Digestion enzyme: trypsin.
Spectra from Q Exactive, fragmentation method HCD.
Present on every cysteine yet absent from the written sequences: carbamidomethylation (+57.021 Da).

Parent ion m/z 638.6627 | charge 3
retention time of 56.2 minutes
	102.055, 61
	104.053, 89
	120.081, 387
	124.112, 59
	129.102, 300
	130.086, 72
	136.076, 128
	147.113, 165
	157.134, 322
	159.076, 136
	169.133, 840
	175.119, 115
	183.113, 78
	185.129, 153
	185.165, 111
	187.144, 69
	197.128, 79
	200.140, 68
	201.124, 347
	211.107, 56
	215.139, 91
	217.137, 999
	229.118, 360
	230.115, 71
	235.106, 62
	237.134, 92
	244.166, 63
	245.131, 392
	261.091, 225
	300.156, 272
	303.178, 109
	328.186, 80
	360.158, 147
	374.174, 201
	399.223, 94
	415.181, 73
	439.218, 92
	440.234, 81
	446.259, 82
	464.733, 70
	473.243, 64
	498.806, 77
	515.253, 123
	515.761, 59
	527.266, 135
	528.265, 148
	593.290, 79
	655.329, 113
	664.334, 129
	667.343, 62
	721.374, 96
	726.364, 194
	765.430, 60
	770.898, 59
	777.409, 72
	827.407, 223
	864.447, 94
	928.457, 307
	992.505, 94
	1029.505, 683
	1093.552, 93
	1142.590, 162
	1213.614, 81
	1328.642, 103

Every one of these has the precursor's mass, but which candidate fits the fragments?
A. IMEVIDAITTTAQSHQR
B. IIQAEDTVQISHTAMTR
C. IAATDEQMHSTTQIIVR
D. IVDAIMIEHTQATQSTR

IMEVIDAITTTAQSHQR, candidate A.

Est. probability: 99%
Peak identities:
imm E: 102.06
imm M: 104.05
int. AI-CO: 157.13
y1: 175.12
int. AI: 185.13
int. IT-CO: 187.14
int. IT-H2O: 197.13
int. EV-CO: 201.12
int. EV-H2O: 211.11
int. IT: 215.14
a2: 217.14
int. EV: 229.12
b2: 245.13
int. ME: 261.09
int. IDA: 300.16
y2: 303.18
int. VID: 328.19
int. MEV: 360.16
b3: 374.17
int. VIDA: 399.22
y3: 440.23
y8²⁺: 464.73
b4: 473.24
y9²⁺: 515.25
y4: 527.27
y5: 655.33
y13²⁺: 721.37
y6: 726.36
y14²⁺: 770.90
y7: 827.41
y8: 928.46
y9: 1029.51
y10: 1142.59
y11: 1213.61
y12: 1328.64